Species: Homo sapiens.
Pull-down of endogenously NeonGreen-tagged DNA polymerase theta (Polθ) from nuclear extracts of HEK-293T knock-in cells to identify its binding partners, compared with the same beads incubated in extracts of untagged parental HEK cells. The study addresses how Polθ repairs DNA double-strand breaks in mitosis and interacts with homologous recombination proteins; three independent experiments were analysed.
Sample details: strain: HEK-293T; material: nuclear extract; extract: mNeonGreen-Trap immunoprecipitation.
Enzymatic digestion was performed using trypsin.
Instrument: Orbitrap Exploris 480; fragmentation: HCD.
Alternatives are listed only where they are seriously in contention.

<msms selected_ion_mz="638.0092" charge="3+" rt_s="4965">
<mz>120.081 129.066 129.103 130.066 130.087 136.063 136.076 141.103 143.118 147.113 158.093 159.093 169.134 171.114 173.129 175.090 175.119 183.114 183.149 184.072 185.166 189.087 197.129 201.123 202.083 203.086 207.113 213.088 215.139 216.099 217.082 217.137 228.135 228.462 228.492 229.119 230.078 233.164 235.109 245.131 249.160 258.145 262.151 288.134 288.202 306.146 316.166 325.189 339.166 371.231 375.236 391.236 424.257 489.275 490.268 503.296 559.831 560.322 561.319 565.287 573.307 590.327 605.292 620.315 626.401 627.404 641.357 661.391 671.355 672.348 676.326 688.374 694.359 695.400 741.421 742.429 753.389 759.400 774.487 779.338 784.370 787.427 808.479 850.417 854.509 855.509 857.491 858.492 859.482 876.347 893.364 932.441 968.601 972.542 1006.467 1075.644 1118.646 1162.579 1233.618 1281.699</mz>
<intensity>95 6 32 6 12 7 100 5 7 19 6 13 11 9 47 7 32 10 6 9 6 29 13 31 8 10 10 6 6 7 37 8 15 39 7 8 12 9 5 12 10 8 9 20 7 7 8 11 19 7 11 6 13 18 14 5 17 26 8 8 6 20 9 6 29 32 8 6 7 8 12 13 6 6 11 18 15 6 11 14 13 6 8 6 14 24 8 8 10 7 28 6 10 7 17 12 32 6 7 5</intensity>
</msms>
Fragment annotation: 147.113 [y1], 1118.646 [y9], 559.831 [y9²⁺], 1281.699 [y10], 641.357 [y10²⁺], 217.082 [b2], 129.103 [y1-H2O], 130.087 [y1-NH3], 189.087 [a2], 136.076 [imm Y]
Best match: SEVAMLYPELYKDLLK - 90%
Modified residues: none
Monoisotopic mass: 1911.0063 Da
Intensity explained: 20%
Backbone bonds with an ion: 4 of 15
Observed mass: 1911.006 Da
Stretches of unproven order: S1-E2, V3-L6, P8-L15
Likely co-fragmented peptide: ISLGLPVGAVINCADNTGAK, 3+, precursor 638.34. Ions: 201.123 [b2], 371.231 [b4], 605.292 [y6], 676.326 [y7], 779.338 [y8], 1006.467 [y10]